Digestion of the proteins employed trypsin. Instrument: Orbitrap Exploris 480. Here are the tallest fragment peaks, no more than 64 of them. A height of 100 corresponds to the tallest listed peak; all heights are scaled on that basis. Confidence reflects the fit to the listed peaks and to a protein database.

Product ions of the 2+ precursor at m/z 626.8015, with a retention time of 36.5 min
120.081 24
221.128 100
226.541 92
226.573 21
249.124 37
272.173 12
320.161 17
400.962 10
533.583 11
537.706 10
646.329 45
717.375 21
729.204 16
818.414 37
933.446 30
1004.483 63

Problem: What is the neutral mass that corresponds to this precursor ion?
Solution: Applying (m/z − 1.00728) × 2 yields 1251.588 Da.

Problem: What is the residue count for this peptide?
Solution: Residues: 11.

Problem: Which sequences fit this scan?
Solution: TFADTAPNYPR (99%)

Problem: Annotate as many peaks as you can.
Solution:
- immonium F, 120.081
- a_2+, 221.128
- b_2+, 249.124
- y_2+, 272.173
- b_3+, 320.161
- y_5+, 646.329
- y_6+, 717.375
- y_7+, 818.414
- y_8+, 933.446
- y_9+, 1004.483

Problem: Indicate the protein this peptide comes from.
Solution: Uncharacterized protein (FOMPIDRAFT_130886, S8DUT2, Fomitopsis schrenkii), residues 387 to 397.

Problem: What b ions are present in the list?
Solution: b2 and b3.

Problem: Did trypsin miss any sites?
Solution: None were missed.

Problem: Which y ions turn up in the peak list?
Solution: y2, y5, y6, y7, y8 and y9.